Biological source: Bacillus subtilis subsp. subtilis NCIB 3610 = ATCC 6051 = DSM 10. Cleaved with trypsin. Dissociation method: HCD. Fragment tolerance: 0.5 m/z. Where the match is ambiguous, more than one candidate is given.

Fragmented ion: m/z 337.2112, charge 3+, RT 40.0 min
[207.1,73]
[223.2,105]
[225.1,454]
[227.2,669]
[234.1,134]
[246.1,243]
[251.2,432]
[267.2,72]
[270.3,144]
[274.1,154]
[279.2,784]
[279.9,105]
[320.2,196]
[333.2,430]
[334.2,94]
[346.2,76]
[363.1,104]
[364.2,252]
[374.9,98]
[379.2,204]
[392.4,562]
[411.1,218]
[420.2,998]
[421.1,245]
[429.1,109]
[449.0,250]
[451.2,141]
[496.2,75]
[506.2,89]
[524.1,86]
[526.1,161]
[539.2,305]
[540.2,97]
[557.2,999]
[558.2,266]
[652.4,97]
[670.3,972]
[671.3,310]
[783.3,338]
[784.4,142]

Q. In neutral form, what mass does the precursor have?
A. Taking the proton mass 1.00728 off the m/z and then multiplying by 3 gives 1008.612 Da.

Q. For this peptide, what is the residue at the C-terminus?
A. Lysine, K.

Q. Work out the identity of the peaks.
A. 333.2 is y(2) +WK, 420.2 is y(3) +S, 557.2 is y(4) +H, 279.2 is y(4)++, 670.3 is y(5) +L, 783.3 is y(6) +L, 392.4 is y(6)++, 449.0 is y(7)++ +L, 227.2 is b(2) or b(4)++, 421.1 is y(3) isotope, 558.2 is y(4) isotope, 671.3 is y(5) isotope, 784.4 is y(6) isotope

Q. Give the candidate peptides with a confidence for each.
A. LLLLHSWK (high, 99%)

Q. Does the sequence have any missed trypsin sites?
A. None present.

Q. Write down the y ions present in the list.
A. y2, y3, y4, y5, y6 and y7.

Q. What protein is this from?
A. Polyketide synthase PksN (pksN, O31782), residues 1178 to 1185.

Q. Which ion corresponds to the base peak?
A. m/z 557.2 is y(4): the last 4 residues (HSWK), charge 1+.